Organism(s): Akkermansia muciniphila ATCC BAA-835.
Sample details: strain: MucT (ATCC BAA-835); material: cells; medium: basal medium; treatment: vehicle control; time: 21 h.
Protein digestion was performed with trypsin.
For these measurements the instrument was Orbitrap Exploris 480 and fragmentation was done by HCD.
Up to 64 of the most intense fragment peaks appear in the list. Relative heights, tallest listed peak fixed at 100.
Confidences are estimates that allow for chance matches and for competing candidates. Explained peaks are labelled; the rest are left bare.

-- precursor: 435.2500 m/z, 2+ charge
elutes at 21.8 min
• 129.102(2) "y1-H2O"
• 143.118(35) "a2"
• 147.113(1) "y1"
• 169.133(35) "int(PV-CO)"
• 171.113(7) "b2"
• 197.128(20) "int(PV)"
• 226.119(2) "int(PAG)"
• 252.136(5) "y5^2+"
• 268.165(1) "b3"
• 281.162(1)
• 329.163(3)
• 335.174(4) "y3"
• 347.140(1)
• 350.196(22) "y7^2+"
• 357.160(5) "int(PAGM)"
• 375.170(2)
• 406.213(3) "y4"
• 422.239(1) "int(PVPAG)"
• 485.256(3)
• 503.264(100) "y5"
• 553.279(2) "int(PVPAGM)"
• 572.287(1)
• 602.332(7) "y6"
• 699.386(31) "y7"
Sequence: GLPVPAGMK (high)
Mods: none; Elemental formula: C39H68N10O10S; Matched intensity: 96%; Cleavages seen: 6 of 8; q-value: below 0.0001; Species: Akkermansia muciniphila; Precursor neutral mass: 868.485 Da; Order not fixed by the main ion series: G1-L2, G7-M8